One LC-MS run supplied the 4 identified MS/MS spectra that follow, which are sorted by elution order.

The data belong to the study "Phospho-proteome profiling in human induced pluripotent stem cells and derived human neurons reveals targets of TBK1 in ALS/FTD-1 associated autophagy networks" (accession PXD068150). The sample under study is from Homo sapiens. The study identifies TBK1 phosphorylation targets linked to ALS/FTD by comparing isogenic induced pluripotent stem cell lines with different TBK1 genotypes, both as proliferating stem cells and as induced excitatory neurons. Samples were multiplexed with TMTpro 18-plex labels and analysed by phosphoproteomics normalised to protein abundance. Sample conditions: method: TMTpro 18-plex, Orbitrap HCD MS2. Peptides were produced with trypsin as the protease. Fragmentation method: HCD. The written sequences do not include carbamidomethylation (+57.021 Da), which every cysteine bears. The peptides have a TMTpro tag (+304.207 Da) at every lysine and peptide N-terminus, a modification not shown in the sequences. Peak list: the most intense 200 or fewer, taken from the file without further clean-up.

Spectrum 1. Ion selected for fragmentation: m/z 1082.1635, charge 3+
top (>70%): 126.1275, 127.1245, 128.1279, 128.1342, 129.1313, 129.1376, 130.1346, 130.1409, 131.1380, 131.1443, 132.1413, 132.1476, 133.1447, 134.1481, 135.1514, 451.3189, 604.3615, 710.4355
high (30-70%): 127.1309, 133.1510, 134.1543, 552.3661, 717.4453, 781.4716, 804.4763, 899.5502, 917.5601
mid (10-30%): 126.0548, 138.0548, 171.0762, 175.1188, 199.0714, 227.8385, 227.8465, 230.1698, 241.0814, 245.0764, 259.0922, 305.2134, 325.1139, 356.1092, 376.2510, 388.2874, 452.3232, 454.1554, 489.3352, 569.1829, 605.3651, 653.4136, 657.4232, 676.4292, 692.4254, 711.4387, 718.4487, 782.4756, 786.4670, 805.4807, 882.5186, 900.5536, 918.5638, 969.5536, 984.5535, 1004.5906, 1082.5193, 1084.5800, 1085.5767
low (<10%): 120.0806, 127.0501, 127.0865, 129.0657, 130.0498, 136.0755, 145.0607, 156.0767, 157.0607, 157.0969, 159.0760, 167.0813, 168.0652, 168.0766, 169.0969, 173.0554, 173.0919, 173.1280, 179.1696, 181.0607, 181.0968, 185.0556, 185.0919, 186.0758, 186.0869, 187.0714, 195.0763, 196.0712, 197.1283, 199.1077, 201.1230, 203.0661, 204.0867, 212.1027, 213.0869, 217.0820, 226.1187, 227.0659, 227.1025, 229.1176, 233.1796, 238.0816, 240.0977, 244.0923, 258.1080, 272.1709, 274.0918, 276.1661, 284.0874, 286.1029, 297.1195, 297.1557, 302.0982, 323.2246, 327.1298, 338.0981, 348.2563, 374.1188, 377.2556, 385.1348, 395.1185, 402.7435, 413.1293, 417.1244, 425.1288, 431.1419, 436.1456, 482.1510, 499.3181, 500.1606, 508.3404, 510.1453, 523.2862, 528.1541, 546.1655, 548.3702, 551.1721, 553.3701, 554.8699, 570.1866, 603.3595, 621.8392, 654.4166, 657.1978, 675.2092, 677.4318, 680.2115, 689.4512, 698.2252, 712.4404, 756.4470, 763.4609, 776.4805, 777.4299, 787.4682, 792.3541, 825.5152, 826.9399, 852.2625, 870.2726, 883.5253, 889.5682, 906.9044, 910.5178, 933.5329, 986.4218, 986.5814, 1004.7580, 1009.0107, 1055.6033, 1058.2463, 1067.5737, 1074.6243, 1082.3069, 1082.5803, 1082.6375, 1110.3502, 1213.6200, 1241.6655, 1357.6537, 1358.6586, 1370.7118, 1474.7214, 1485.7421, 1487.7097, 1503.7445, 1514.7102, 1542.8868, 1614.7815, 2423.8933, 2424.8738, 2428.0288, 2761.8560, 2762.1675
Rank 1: ALDISLSS[Phospho]GEEDEGDEEDSTAGTTK
Confidence: probable
Labelled peaks: 126.1275: tag reporter; 127.1245: tag reporter; 127.1309: tag reporter; 128.1279: tag reporter; 128.1342: tag reporter; 129.0657: AG internal; 129.1313: tag reporter; 129.1376: tag reporter; 130.1346: tag reporter; 130.1409: tag reporter; 131.1380: tag reporter; 131.1443: tag reporter; 132.1413: tag reporter; 132.1476: tag reporter; 133.1447: tag reporter; 133.1510: tag reporter; 134.1481: tag reporter; 134.1543: tag reporter; 135.1514: tag reporter; 145.0607: GD-CO internal; 159.0760: GT internal; 173.0554: GD internal; 173.0919: TA internal; 173.1280: IS-CO internal; 185.0556: DS-H2O internal; 187.0714: GE internal; 201.1230: IS internal; 203.0661: DS internal; 217.0820: ED-CO internal; 227.0659: ED-H2O internal; 229.1176: LD internal; 241.0814: EE-H2O internal; 245.0764: ED internal; 259.0922: EE internal; 284.0874: DEG-H2O internal; 302.0982: DEG internal; 305.2134: tag ion; 348.2563: a1; 356.1092: EED-H2O internal; 374.1188: EED internal; 376.2510: b1; 377.2556: b1 M+1; 417.1244: DEGD internal; 431.1419: GEED internal; 451.3189: y1; 452.3232: y1 M+1; 489.3352: b2; 552.3661: y2; 553.3701: y2 M+1; 604.3615: b3; 605.3651: b3 M+1; 653.4136: y3; 654.4166: y3 M+1; 689.4512: a4; 692.4254: y4-H2O; 710.4355: y4; 711.4387: y4 M+1; 712.4404: y4 M+2; 717.4453: b4; 718.4487: b4 M+1; 763.4609: y5-H2O; 776.4805: a5; 781.4716: y5; 782.4756: y5 M+1; 786.4670: b5-H2O; 787.4682: b5-H2O M+1; 804.4763: b5; 805.4807: b5 M+1; 882.5186: y6; 883.5253: y6 M+1; 889.5682: a6; 899.5502: b6-H2O; 900.5536: b6-H2O M+1; 917.5601: b6; 918.5638: b6 M+1; 969.5536: y7; 986.5814: b7-H2O; 1004.5906: b7; 1084.5800: y8; 1085.5767: y8 M+1; 1213.6200: y9; 1357.6537: b10; 1358.6586: b10 M+1; 1503.7445: b12-H3PO4; 1514.7102: y12

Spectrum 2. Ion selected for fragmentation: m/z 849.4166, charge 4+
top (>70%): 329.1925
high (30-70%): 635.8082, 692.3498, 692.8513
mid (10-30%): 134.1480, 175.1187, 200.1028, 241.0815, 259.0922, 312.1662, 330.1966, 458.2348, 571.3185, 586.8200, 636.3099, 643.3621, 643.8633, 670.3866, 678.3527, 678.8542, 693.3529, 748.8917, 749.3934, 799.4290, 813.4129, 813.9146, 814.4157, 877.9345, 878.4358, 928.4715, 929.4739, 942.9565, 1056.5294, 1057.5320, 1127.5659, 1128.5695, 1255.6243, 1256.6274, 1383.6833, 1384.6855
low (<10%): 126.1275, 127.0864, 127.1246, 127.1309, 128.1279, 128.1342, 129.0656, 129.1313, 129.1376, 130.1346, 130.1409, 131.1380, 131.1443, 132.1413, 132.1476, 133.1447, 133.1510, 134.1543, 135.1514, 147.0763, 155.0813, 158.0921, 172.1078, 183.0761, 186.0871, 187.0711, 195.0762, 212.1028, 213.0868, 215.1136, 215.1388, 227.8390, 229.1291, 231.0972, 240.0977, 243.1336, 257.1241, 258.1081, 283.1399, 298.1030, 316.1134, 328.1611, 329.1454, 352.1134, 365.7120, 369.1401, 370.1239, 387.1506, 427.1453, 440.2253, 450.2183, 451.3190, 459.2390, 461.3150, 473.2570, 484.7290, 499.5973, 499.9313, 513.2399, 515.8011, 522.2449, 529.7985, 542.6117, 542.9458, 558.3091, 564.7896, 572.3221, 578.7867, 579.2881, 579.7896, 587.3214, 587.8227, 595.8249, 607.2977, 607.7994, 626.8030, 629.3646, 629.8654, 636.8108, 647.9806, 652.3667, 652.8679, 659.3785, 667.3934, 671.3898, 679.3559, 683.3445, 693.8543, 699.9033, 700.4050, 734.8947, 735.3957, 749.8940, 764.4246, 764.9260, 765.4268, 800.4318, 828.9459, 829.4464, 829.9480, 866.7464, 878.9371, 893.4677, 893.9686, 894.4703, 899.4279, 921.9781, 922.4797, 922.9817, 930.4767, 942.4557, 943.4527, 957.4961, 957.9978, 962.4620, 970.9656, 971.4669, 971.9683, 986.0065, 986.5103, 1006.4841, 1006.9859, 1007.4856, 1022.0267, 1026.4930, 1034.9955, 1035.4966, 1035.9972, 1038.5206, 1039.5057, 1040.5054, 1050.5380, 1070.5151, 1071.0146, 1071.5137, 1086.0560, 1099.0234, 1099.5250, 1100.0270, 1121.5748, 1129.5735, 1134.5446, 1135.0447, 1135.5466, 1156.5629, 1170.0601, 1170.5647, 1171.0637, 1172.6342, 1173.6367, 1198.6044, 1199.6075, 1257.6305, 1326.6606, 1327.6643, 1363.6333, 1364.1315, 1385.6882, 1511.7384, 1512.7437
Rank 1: RES[Phospho]AASGLGGLLEEEGAGAGAAQEEVLEPGR
Confidence: probable
Labelled peaks: 126.1275: tag reporter; 127.0864: PG-CO internal; 127.1246: tag reporter; 127.1309: tag reporter; 128.1279: tag reporter; 128.1342: tag reporter; 129.0656: GA internal; 129.1313: tag reporter; 129.1376: tag reporter; 130.1346: tag reporter; 130.1409: tag reporter; 131.1380: tag reporter; 131.1443: tag reporter; 132.1413: tag reporter; 132.1476: tag reporter; 133.1447: tag reporter; 133.1510: tag reporter; 134.1480: tag reporter; 134.1543: tag reporter; 135.1514: tag reporter; 155.0813: PG internal; 158.0921: y1-NH3; 172.1078: AQ-CO internal; 175.1187: y1; 186.0871: GAG internal; 187.0711: EG internal; 200.1028: AQ internal; 215.1136: y2-NH3; 215.1388: LE-CO internal; 231.0972: EE-CO internal; 240.0977: QE-H2O internal; 241.0815: EE-H2O internal; 243.1336: LE internal; 257.1241: GAGA internal; 258.1081: QE internal; 259.0922: EE internal; 298.1030: EEG-H2O internal; 312.1662: y3-NH3; 316.1134: EEG internal; 328.1611: GAAQ internal; 329.1454: AQE internal; 329.1925: y3; 330.1966: y3 M+1; 365.7120: b4-H3PO4++; 369.1401: QEE-H2O internal; 387.1506: QEE internal; 440.2253: y4-H2O; 450.2183: b5++; 458.2348: y4; 459.2390: y4 M+1; 461.3150: b1; 473.2570: b7-H3PO4++; 484.7290: b6-H2O++; 513.2399: b7-H2O++; 522.2449: b7++; 529.7985: b8-H3PO4++; 558.3091: b9-H3PO4++; 571.3185: y5; 572.3221: y5 M+1; 578.7867: b8++; 579.2881: b8++ M+1; 579.7896: b8++ M+2; 586.8200: b10-H3PO4++; 587.3214: b10-H3PO4++ M+1; 587.8227: b10-H3PO4++ M+2; 607.2977: b9++; 607.7994: b9++ M+1; 626.8030: b10-H2O++; 635.8082: b10++; 636.3099: b10++ M+1; 636.8108: b10++ M+2; 643.3621: b11-H3PO4++; 643.8633: b11-H3PO4++ M+1; 659.3785: b3-H3PO4; 670.3866: y6; 671.3898: y6 M+1; 683.3445: b11-H2O++; 692.3498: b11++; 692.8513: b11++ M+1; 693.3529: b11++ M+2; 693.8543: b11++ M+3; 699.9033: b12-H3PO4++; 700.4050: b12-H3PO4++ M+1; 748.8917: b12++; 749.3934: b12++ M+1; 749.8940: b12++ M+2; 764.4246: b13-H3PO4++; 764.9260: b13-H3PO4++ M+1; 765.4268: b13-H3PO4++ M+2; 799.4290: y7; 800.4318: y7 M+1; 813.4129: b13++; 813.9146: b13++ M+1; 814.4157: b13++ M+2; 828.9459: b14-H3PO4++; 829.4464: b14-H3PO4++ M+1; 829.9480: b14-H3PO4++ M+2; 877.9345: b14++; 878.4358: b14++ M+1; 878.9371: b14++ M+2; 893.4677: b15-H3PO4++; 899.4279: b5; 921.9781: b16-H3PO4++; 922.4797: b16-H3PO4++ M+1; 922.9817: b16-H3PO4++ M+2; 928.4715: y8; 929.4739: y8 M+1; 930.4767: y8 M+2; 942.4557: b15++; 942.9565: b15++ M+1; 943.4527: b15++ M+2; 957.4961: b17-H3PO4++; 957.9978: b17-H3PO4++ M+1; 970.9656: b16++; 971.4669: b16++ M+1; 971.9683: b16++ M+2; 986.0065: b18-H3PO4++; 986.5103: b18-H3PO4++ M+1; 1006.4841: b17++; 1006.9859: b17++ M+1; 1007.4856: b17++ M+2; 1034.9955: b18++; 1035.4966: b18++ M+1; 1035.9972: b18++ M+2; 1038.5206: y9-H2O; 1039.5057: y9-NH3; 1040.5054: y9-NH3 M+1; 1056.5294: y9; 1057.5320: y9 M+1; 1070.5151: b19++; 1071.0146: b19++ M+1; 1071.5137: b19++ M+2; 1099.0234: b20++; 1099.5250: b20++ M+1; 1100.0270: b20++ M+2; 1127.5659: y10; 1128.5695: a8; 1129.5735: a8 M+1; 1134.5446: b21++; 1135.0447: b21++ M+1; 1135.5466: b21++ M+2; 1156.5629: b8; 1170.0601: b22++; 1170.5647: b22++ M+1; 1171.0637: b22++ M+2; 1172.6342: b10-H3PO4; 1173.6367: b10-H3PO4 M+1; 1198.6044: y11; 1199.6075: y11 M+1; 1255.6243: y12; 1256.6274: y12 M+1; 1257.6305: y12 M+2; 1326.6606: y13; 1327.6643: y13 M+1; 1383.6833: b11; 1384.6855: b11 M+1; 1385.6882: b11 M+2; 1511.7384: y16; 1512.7437: y16 M+1

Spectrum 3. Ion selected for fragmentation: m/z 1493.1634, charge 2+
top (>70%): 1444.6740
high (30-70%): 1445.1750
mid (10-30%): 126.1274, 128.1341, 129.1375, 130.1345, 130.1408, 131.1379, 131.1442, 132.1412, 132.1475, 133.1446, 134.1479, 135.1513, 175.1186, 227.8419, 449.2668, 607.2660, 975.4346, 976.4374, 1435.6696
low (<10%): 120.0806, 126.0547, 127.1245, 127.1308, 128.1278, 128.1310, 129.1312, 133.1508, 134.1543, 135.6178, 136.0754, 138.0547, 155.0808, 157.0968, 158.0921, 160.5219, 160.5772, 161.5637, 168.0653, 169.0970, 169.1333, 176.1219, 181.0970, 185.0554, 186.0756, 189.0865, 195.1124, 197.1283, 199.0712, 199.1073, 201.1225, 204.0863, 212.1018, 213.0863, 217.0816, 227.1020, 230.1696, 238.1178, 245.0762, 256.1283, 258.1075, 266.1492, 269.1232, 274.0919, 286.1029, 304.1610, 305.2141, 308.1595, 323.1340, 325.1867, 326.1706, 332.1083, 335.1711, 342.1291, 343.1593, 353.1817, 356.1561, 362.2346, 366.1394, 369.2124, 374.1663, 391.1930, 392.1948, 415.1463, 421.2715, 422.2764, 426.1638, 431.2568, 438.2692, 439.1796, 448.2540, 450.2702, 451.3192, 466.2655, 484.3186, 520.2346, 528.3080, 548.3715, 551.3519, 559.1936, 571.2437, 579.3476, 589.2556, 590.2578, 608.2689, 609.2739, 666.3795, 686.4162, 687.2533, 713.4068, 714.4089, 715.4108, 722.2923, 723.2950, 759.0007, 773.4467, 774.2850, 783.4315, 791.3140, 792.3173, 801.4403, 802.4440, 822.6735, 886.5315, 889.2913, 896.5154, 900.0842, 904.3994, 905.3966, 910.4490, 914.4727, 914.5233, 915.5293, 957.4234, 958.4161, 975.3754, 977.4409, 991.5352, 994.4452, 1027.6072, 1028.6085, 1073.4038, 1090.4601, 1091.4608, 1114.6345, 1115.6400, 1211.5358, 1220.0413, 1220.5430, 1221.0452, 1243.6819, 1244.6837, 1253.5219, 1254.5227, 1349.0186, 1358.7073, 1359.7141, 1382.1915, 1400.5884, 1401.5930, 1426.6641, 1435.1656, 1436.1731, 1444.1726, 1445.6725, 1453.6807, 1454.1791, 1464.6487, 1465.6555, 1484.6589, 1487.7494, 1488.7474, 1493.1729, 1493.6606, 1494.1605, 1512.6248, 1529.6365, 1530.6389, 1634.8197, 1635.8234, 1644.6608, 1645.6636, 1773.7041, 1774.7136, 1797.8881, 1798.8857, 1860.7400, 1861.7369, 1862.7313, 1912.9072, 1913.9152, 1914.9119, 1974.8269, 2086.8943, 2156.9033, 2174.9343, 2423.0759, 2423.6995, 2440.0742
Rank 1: GSPPASILSEDEFYDALS[Phospho]DSESER
Confidence: secure
Labelled peaks: 120.0806: Imm-F; 126.1274: tag reporter; 127.1245: tag reporter; 127.1308: tag reporter; 128.1278: tag reporter; 128.1310: tag reporter; 128.1341: tag reporter; 129.1312: tag reporter; 129.1375: tag reporter; 130.1345: tag reporter; 130.1408: tag reporter; 131.1379: tag reporter; 131.1442: tag reporter; 132.1412: tag reporter; 132.1475: tag reporter; 133.1446: tag reporter; 133.1508: tag reporter; 134.1479: tag reporter; 134.1543: tag reporter; 135.1513: tag reporter; 136.0754: Imm-Y; 158.0921: y1-NH3; 169.0970: PA internal; 175.1186: y1; 176.1219: y1 M+1; 189.0865: SE-CO internal; 195.1124: PP internal; 199.0712: SE-H2O internal; 201.1225: SI internal; 217.0816: SE internal; 238.1178: PAS-H2O internal; 245.0762: ED internal; 256.1283: PAS internal; 266.1492: PPA internal; 304.1610: y2; 305.2141: tag ion; 332.1083: SED internal; 353.1817: SPPA internal; 362.2346: b1; 369.2124: PASI internal; 374.1663: y3-NH3; 391.1930: y3; 392.1948: y3 M+1; 421.2715: a2; 422.2764: a2 M+1; 426.1638: FYD internal; 431.2568: b2-H2O; 449.2668: b2; 450.2702: b2 M+1; 466.2655: PPASI internal; 520.2346: y4; 528.3080: b3-H2O; 579.3476: PPASIL internal; 589.2556: y5-H2O; 590.2578: y5-H2O M+1; 607.2660: y5; 608.2689: y5 M+1; 609.2739: y5 M+2; 686.4162: a5; 714.4089: b5; 715.4108: b5 M+1; 722.2923: y6; 723.2950: y6 M+1; 773.4467: a6; 783.4315: b6-H2O; 791.3140: y7-H3PO4; 792.3173: y7-H3PO4 M+1; 801.4403: b6; 802.4440: b6 M+1; 886.5315: a7; 889.2913: y7; 896.5154: b7-H2O; 904.3994: y8-H3PO4; 905.3966: y8-H3PO4 M+1; 914.5233: b7; 915.5293: b7 M+1; 975.4346: y9-H3PO4; 976.4374: y9-H3PO4 M+1; 977.4409: y9-H3PO4 M+2; 1027.6072: b8; 1028.6085: b8 M+1; 1073.4038: y9; 1090.4601: y10-H3PO4; 1091.4608: y10-H3PO4 M+1; 1114.6345: b9; 1115.6400: b9 M+1; 1220.0413: y22-H3PO4++; 1243.6819: b10; 1244.6837: b10 M+1; 1253.5219: y11-H3PO4; 1254.5227: y11-H3PO4 M+1; 1358.7073: b11; 1359.7141: b11 M+1; 1400.5884: y12-H3PO4; 1401.5930: y12-H3PO4 M+1; 1444.1726: precursor-H3PO4++; 1484.6589: precursor-NH3++; 1487.7494: b12; 1488.7474: b12 M+1; 1529.6365: y13-H3PO4; 1634.8197: b13; 1635.8234: b13 M+1; 1644.6608: y14-H3PO4; 1645.6636: y14-H3PO4 M+1; 1773.7041: y15-H3PO4; 1774.7136: y15-H3PO4 M+1; 1797.8881: b14; 1798.8857: b14 M+1; 1860.7400: y16-H3PO4; 1861.7369: y16-H3PO4 M+1; 1862.7313: y16-H3PO4 M+2; 1912.9072: b15; 1913.9152: b15 M+1; 1914.9119: b15 M+2; 2086.8943: y18-H3PO4

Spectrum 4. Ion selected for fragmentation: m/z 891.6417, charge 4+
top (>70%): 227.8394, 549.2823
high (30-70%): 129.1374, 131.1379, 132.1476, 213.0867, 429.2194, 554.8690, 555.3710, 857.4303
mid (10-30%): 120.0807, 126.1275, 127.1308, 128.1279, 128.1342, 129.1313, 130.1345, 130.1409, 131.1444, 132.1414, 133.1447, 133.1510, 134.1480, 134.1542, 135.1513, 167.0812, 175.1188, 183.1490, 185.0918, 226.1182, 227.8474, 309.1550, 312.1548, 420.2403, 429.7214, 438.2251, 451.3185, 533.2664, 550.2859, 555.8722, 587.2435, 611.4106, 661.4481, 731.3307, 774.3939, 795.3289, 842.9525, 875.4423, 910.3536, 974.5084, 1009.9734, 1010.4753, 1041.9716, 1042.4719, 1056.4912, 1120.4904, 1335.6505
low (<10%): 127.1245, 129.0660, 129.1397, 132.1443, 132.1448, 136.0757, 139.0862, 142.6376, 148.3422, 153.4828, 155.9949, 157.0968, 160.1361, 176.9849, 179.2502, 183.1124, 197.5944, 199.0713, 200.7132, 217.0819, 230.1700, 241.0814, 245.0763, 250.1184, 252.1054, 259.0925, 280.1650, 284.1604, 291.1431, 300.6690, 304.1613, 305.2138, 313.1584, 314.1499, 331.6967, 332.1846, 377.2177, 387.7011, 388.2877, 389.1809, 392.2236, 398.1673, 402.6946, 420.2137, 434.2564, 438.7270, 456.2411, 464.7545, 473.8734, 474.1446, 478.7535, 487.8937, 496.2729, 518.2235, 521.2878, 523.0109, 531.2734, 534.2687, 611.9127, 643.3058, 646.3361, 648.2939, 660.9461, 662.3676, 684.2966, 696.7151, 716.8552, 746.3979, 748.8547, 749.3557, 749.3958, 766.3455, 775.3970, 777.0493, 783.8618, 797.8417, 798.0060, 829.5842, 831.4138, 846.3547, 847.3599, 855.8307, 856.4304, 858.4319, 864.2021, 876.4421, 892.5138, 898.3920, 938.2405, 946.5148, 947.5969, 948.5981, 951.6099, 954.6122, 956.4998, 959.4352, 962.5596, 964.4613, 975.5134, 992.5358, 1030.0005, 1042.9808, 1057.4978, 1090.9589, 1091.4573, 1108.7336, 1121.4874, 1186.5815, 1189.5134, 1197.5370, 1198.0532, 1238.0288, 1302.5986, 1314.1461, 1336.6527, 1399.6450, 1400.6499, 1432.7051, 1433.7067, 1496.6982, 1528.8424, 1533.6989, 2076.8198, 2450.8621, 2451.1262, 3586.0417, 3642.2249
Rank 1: DEPQTVPDVPSFGES[Phospho]PPLS[Phospho]PIDM[Oxidation]DTQER
Confidence: probable
Lower-ranked matches: DEPQTVPDVPS[Phospho]FGESPPLS[Phospho]PIDM[Oxidation]DTQER [outside chance]
The doubt is over which residue is modified.
Labelled peaks for the first candidate: 120.0807: Imm-F; 126.1275: tag reporter; 127.1245: tag reporter; 127.1308: tag reporter; 128.1279: tag reporter; 128.1342: tag reporter; 129.1313: tag reporter; 129.1374: tag reporter; 129.1397: tag reporter; 130.1345: tag reporter; 130.1409: tag reporter; 131.1379: tag reporter; 131.1444: tag reporter; 132.1414: tag reporter; 132.1443: tag reporter; 132.1448: tag reporter; 132.1476: tag reporter; 133.1447: tag reporter; 133.1510: tag reporter; 134.1480: tag reporter; 134.1542: tag reporter; 135.1513: tag reporter; 175.1188: y1; 284.1604: VPS internal; 304.1613: y2; 305.2138: tag ion; 312.1548: VPD internal; 313.1584: VPD internal M+1; 389.1809: PSFG internal; 398.1673: y6++; 420.2403: b1; 518.2235: PSFGE internal; 521.2878: a2; 531.2734: b2-H2O; 533.2664: y4; 534.2687: y4 M+1; 549.2823: b2; 550.2859: b2 M+1; 643.3058: PDVPSF internal; 646.3361: b3; 648.2939: y5; 731.3307: y6-CH4SO; 746.3979: a4; 748.8547: y13-H3PO4++; 749.3557: y13-H3PO4++ M+1; 774.3939: b4; 775.3970: b4 M+1; 795.3289: y6; 797.8417: y13++; 846.3547: y7-CH4SO; 847.3599: y7-CH4SO M+1; 857.4303: b5-H2O; 858.4319: b5-H2O M+1; 875.4423: b5; 876.4421: b5 M+1; 910.3536: y7; 946.5148: a6; 956.4998: b6-H2O; 959.4352: y8-CH4SO; 974.5084: b6; 975.5134: b6 M+1; 1056.4912: y9-CH4SO; 1057.4978: y9-CH4SO M+1; 1090.9589: y19-H3PO4++; 1091.4573: y19-H3PO4++ M+1; 1120.4904: y9; 1121.4874: y9 M+1; 1186.5815: b8; 1189.5134: y10-H3PO4; 1302.5986: y11-H3PO4; 1399.6450: y12-H3PO4; 1400.6499: y12-H3PO4 M+1; 1496.6982: y13-H3PO4